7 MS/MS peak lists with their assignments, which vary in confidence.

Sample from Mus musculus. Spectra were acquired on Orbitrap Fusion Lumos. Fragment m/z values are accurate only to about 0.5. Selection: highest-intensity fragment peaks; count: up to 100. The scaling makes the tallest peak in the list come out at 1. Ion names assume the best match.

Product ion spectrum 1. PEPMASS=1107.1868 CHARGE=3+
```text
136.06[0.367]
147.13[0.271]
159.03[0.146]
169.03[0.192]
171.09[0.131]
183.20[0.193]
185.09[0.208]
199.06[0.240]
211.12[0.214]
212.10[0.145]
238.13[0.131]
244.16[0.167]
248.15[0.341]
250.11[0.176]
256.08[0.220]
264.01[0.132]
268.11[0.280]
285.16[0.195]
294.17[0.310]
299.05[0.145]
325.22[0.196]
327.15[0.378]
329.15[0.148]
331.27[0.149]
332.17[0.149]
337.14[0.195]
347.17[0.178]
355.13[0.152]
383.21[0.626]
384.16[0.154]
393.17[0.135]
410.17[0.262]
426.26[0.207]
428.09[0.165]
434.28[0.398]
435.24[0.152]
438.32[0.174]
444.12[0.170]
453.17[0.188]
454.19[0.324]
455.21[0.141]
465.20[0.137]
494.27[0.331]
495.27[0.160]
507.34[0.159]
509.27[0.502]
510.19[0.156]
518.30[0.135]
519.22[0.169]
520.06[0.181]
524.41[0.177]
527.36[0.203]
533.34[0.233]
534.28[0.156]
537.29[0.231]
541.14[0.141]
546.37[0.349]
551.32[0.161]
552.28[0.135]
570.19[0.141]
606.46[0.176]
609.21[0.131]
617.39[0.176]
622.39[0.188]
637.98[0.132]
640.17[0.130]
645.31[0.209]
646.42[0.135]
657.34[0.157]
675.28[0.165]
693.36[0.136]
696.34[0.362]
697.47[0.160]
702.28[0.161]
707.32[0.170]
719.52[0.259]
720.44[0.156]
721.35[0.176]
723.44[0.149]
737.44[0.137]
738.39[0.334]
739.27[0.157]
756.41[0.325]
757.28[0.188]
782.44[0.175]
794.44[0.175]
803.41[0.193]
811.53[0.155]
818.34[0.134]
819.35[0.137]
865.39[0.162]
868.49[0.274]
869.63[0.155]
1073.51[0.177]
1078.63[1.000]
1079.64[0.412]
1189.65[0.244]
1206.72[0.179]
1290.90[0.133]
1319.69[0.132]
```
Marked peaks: 147.13 (y1+ +K); 248.15 (y2+ +T); 347.17 (y3+ +V); 434.28 (y4+ +S); 533.34 (y5+ +V); 696.34 (y6+ +Y); 811.53 (y7+ +D); 868.49 (y8+ +G); 1078.63 (y10+ +PL); 1206.72 (y11+ +Q); 1319.69 (y12+ +L); 383.21 (b3+ +SNT(ph)); 794.44 (y7-NH3+); 1189.65 (y11-NH3+); 185.09 (b2-NH3+); 285.16 (b3-H3PO4+); 570.19 (b6-H3PO4+); 657.34 (b7-H3PO4+); 756.41 (b8-H3PO4+); 355.13 (a3+); 136.06 (imm. Y); 384.16 (b3+ isotope); 435.24 (y4+ isotope); 697.47 (y6+ isotope); 757.28 (b8-H3PO4+ isotope); 869.63 (y8+ isotope); 1079.64 (y10+ isotope)
What it could be:
#1 SNT(ph)PTSSVPSAAVT(ph)PLNESLQPLGDYVSVTK [very low, 35%]
#2 SNT(ph)PTSSVPSAAVTPLNES(ph)LQPLGDYVSVTK [very low, 20%]
#3 S(ph)NTPTSSVPSAAVT(ph)PLNESLQPLGDYVSVTK [very low, 10%]
#4 SNTPTSSVPSAAVT(ph)PLNES(ph)LQPLGDYVSVTK [very low, 10%]
Localization is not certain.

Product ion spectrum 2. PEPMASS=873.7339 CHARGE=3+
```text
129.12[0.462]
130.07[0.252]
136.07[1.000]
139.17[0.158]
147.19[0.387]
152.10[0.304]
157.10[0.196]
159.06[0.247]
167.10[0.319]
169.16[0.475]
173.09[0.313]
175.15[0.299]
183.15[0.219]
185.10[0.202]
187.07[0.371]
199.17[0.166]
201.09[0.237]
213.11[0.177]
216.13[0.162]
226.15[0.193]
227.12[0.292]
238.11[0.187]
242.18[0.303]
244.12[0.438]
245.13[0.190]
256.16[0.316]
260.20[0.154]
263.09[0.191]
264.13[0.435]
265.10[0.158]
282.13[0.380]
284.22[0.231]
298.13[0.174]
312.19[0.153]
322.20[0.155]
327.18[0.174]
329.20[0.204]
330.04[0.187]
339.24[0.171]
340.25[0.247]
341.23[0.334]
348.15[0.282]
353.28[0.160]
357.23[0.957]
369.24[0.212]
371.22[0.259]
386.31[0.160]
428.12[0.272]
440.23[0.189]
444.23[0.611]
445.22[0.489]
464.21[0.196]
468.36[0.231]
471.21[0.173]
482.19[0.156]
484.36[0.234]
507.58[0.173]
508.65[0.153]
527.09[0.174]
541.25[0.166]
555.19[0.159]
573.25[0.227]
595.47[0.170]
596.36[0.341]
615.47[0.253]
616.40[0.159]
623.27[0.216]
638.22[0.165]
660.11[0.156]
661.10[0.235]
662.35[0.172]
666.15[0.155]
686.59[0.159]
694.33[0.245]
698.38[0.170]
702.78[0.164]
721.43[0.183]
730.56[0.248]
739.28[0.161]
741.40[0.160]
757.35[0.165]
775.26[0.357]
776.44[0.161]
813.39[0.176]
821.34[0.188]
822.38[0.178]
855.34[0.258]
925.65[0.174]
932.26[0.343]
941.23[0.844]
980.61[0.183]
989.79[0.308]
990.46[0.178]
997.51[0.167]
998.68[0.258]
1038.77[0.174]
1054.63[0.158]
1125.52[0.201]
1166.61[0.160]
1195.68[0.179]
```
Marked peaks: 147.19 (y1+ +K); 260.20 (y2+ +L); 357.23 (y3+ +P); 615.47 (y5+ +EE); 990.46 (y17++); 187.07 (b2+ +VS); 428.12 (b4+ +LQ); 129.12 (y1-H2O+); 242.18 (y2-H2O+); 339.24 (y3-H2O+); 340.25 (y3-NH3+); 169.16 (b2-H2O+); 282.13 (b3-H2O+); 623.27 (b6-NH3+); 159.06 (a2+)
What it could be:
#1 VSLQDPSALATSKES(ph)S(ph)KDEEPLK [very low, 30%]
#2 VSLQDPSALATS(ph)KESS(ph)KDEEPLK [very low, 20%]
#3 VSLQDPSALAT(ph)SKESS(ph)KDEEPLK [very low, 10%]
#4 VSLQDPS(ph)ALATSKESS(ph)KDEEPLK [very low, 10%]
Localization is not certain.

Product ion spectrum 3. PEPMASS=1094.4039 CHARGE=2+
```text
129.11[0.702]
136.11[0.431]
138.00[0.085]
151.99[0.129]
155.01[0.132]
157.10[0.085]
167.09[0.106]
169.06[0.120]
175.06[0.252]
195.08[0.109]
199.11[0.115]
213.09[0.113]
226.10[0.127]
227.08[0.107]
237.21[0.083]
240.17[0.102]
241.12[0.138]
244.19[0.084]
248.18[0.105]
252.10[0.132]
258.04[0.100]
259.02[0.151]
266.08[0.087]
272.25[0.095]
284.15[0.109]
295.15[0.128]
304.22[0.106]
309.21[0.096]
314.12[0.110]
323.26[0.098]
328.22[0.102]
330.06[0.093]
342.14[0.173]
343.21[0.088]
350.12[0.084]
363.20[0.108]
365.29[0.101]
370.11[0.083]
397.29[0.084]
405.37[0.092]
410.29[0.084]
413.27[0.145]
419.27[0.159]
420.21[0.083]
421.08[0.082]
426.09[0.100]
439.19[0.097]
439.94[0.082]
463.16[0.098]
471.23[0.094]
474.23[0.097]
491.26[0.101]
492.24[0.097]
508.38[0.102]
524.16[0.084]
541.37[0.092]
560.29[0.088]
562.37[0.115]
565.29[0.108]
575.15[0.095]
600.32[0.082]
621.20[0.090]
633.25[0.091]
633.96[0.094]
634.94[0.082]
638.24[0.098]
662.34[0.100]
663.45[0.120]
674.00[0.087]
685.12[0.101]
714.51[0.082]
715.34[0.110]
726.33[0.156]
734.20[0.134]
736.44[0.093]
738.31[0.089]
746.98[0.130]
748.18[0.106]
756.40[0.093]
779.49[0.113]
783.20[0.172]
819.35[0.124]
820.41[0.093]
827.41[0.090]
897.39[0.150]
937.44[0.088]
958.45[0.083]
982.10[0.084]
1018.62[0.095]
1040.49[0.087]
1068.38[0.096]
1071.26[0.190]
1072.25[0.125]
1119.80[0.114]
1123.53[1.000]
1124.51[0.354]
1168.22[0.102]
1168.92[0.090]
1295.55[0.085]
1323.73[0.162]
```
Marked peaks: 175.06 (y1+ +R); 304.22 (y2+ +E); 633.25 (y5+ +AEE); 734.20 (y6+ +T); 897.39 (y7+ +Y); 1123.53 (y9+ +PE); 1323.73 (y11+ +SI); 439.94 (b4+); 342.14 (b4-H3PO4+); 471.23 (b5-H3PO4+); 638.24 (b6-H3PO4+); 284.15 (a3+); 157.10 (b2-H3PO4+ or y1-H2O+); 562.37 (y4+ or y9++); 136.11 (imm. Y); 1124.51 (y9+ isotope)
What it could be:
#1 S(ph)SGQES(ph)ESIPEYTAEEER [low, 45%]
#2 SS(ph)GQES(ph)ESIPEYTAEEER [low, 45%]
Localization is not certain.
Protein: Protein prune homolog 2 (Prune2, Q52KR3)
Residues: 2843-2860
Organism: Mus musculus

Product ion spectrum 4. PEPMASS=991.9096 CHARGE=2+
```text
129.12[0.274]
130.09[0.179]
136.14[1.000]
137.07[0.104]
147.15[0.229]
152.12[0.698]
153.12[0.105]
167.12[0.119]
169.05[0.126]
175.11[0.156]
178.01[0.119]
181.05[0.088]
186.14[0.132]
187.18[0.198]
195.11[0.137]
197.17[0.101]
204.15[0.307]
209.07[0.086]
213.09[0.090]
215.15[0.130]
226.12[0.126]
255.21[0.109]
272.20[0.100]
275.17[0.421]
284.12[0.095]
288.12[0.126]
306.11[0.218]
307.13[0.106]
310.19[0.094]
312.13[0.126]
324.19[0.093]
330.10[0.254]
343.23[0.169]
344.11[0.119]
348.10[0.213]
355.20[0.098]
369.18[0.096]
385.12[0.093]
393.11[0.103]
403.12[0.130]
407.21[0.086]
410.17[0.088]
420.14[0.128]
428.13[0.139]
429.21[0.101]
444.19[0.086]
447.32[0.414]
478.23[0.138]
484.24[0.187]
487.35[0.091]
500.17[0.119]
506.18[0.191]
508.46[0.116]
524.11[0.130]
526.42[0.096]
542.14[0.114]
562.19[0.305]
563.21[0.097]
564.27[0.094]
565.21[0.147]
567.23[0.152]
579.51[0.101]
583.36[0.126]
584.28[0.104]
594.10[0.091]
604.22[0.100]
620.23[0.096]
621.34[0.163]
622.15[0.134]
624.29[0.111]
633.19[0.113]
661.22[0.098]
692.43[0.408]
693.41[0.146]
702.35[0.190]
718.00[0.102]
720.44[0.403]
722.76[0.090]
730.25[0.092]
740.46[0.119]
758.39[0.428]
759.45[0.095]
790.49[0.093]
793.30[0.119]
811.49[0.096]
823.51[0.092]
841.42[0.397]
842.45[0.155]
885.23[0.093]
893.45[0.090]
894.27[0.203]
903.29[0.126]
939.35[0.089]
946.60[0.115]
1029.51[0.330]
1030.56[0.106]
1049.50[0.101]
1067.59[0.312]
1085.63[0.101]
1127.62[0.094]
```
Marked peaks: 147.15 (y1+ +K); 204.15 (y2+ +G); 275.17 (y3+ +A); 447.32 (y5+ +GD); 562.19 (y6+ +D); 758.39 (y8+ +PV); 939.35 (y9+ +T(ph)); 215.15 (b2+ +LT); 624.29 (b5+ +LS(ph)E); 129.12 (y1-H2O+); 186.14 (y2-H2O+); 1067.59 (y11-H3PO4+); 197.17 (b2-H2O+); 310.19 (b3-H2O+); 583.36 (b6-H3PO4+); 720.44 (b7-H3PO4+); 187.18 (a2+); 841.42 (y9-H3PO4+ or b16-H3PO4++); 563.21 (y6+ isotope); 759.45 (y8+ isotope)
What it could be:
#1 LTLS(ph)EGHPET(ph)PVDGDAGK [fairly high, 85%]
#2 LT(ph)LSEGHPET(ph)PVDGDAGK [very low, 15%]
Localization is not certain.
Protein: Protein prune homolog 2 (Prune2, Q52KR3)
Residues: 2303-2320
Organism: Mus musculus

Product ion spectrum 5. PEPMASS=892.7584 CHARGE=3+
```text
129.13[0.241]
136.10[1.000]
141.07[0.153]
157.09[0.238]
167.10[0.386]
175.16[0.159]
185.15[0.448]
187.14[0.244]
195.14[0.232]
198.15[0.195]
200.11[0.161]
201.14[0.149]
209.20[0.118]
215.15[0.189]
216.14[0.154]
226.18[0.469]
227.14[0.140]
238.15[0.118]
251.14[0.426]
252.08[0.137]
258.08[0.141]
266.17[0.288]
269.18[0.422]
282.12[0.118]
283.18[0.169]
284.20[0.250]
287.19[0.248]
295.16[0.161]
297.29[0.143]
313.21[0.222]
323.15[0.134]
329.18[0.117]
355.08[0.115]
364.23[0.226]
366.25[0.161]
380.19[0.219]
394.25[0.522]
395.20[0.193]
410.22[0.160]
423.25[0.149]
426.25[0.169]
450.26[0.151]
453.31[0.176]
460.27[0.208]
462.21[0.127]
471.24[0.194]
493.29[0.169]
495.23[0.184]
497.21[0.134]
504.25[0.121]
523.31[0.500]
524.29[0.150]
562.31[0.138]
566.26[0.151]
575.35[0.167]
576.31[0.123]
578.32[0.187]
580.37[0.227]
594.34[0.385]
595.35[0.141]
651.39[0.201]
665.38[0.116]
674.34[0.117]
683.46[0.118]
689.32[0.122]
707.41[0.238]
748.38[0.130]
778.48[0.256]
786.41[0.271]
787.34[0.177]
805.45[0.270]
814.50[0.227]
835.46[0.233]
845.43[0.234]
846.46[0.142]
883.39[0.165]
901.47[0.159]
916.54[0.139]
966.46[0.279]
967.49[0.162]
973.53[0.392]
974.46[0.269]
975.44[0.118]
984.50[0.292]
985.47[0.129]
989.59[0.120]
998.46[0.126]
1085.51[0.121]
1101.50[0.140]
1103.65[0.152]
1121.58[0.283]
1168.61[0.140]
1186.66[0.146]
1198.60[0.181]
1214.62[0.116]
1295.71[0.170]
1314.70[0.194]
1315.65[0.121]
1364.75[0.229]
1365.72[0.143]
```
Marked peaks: 175.16 (y1+ +R); 460.27 (y3+ +VW); 575.35 (y4+ +D); 674.34 (y5+ +V); 845.43 (y7+ +GN); 973.53 (y9+ +GA); 1101.50 (y10+ +Q); 1198.60 (y11+ +P); 683.46 (y12++ +S(ph)); 251.14 (b2+ +LH); 364.23 (b3+ +L); 493.29 (b4+ +E); 580.37 (b5+ +S); 805.45 (b7+ +PQ); 989.59 (b9+ +PS); 495.23 (b9++); 1214.62 (b11+ +PQ); 157.09 (y1-H2O+); 562.31 (b5-H2O+); 916.54 (y8+ or b17++); 846.46 (y7+ isotope); 974.46 (y9+ isotope)
What it could be:
#1 LHLESPQPSPQPS(ph)PQGAGNVDVWR [high, 99%]
Protein: Cdc42 effector protein 2 (Cdc42ep2, Q8JZX9)
Residues: 133-156
Organism: Mus musculus

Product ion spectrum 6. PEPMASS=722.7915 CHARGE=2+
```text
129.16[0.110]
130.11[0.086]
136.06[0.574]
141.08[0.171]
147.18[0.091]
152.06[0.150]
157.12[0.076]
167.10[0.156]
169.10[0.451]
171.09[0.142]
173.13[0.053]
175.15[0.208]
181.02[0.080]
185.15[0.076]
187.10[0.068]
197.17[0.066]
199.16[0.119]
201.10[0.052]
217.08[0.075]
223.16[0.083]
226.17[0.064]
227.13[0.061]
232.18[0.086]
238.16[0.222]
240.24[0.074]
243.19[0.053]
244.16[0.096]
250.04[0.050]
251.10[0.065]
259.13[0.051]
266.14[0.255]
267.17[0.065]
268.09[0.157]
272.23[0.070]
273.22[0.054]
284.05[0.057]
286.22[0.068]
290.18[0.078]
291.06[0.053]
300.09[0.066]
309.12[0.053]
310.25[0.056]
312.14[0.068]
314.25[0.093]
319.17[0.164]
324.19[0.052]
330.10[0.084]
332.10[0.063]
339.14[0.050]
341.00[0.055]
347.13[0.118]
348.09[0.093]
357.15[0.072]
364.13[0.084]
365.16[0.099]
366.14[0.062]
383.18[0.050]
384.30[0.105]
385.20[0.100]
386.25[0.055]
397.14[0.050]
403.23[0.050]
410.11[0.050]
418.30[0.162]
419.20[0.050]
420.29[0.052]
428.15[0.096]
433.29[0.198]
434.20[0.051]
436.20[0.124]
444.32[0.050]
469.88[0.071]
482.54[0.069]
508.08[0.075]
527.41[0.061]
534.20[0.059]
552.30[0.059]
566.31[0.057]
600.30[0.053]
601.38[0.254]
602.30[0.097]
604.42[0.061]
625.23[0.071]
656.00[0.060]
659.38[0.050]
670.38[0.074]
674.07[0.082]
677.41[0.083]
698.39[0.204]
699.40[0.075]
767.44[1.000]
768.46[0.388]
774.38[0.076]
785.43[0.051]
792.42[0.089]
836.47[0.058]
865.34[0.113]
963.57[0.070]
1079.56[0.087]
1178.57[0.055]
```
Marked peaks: 175.15 (y1+ +R); 290.18 (y2+ +D); 403.23 (y3+ +L); 601.38 (y5+ +PT); 865.34 (y7+ +PS(ph)); 433.29 (y7++); 217.08 (b2+ +ES); 677.41 (b6+); 157.12 (y1-H2O+); 272.23 (y2-H2O+); 670.38 (y6-H3PO4+); 767.44 (y7-H3PO4+); 963.57 (y9-H3PO4+); 199.16 (b2-H2O+); 286.22 (b3-H3PO4+); 383.18 (b4-H3PO4+); 659.38 (b6-H2O+); 552.30 (a5+); 384.30 (b3+ or y7-H3PO4++); 674.07 (prec-H3PO4++); 602.30 (y5+ isotope)
What it could be:
#1 ESS(ph)PVPS(ph)PTLDR [fairly high, 90%]
#2 ES(ph)SPVPS(ph)PTLDR [very low, 5%]
Localization is not certain.
Protein: Spectrin beta chain, non-erythrocytic 1 (Sptbn1, Q62261)
Residues: 2162-2173
Organism: Mus musculus

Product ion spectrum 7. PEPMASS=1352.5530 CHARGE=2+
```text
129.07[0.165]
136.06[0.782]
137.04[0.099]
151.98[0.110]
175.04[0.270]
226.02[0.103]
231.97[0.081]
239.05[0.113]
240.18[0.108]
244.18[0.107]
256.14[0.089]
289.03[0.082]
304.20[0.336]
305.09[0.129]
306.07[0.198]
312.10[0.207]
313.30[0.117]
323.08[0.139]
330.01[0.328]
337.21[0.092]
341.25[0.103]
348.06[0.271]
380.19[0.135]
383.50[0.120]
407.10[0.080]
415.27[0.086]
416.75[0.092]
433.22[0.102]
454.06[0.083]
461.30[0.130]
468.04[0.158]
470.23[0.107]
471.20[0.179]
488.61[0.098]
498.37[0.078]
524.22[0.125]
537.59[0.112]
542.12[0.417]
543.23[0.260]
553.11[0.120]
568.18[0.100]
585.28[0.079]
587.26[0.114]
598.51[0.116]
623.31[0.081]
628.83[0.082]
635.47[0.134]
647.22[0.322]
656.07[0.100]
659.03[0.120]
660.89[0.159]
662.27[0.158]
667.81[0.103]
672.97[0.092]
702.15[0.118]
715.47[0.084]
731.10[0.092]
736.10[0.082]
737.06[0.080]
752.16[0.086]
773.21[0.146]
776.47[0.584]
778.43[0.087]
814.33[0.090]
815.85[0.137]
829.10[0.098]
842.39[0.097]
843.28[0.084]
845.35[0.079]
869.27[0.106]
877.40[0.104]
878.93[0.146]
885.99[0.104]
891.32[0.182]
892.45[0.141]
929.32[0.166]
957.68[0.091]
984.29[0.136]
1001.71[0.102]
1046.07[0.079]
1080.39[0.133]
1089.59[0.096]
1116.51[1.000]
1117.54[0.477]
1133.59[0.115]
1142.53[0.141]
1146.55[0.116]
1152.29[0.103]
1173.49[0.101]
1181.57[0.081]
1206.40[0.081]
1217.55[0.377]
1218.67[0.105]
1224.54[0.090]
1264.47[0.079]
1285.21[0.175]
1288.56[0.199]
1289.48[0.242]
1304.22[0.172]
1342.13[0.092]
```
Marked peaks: no ion series assigned
What it could be: no peptide assigned